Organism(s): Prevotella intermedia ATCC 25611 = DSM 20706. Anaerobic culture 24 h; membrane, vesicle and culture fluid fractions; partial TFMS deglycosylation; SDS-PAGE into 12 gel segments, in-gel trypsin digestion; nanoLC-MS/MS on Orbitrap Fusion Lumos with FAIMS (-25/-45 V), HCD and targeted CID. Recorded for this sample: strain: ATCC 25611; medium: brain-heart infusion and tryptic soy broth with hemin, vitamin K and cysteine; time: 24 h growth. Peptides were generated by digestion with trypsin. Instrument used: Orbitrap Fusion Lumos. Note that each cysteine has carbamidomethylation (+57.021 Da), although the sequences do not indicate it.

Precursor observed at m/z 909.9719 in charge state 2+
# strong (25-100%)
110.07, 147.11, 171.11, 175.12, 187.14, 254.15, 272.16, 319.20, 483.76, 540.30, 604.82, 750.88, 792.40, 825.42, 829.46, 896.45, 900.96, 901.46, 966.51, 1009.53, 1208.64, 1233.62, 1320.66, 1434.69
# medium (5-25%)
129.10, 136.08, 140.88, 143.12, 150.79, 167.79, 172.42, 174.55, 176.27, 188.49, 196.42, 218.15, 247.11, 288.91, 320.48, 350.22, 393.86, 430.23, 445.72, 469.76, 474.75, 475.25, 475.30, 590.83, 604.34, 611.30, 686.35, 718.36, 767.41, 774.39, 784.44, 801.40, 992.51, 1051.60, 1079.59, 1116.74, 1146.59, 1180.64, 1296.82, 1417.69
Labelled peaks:
792.40,b8-18
1009.53,y8
1434.69,y12
901.46,precursor-17^2
1320.66,y11
175.12,y1
272.16,b3
896.45,y7
110.07,Imm-H
1233.62,y10
171.11,b2
900.96,precursor-18^2
254.15,b3-18
1146.59,y9
767.41,y6
774.39,y13^2
430.23,int ETAK
475.30,y4
604.34,y5
143.12,a2
992.51,y8-17
136.08,Imm-Y
Putative IDs:
#1 GITINSSHIEYETAKR, probability 99%
Theoretical neutral mass: 1817.9272 Da
Error: +1.1 ppm
Intensity explained: 43%
Backbone bonds with an ion: 12 of 15
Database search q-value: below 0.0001
Protein: Elongation factor Tu (tuf, A0A2A6EK37)
Position in protein: 62-77
Measured neutral mass: 1817.929 Da
Order not shown by the fragments: G1-I2, T13-K15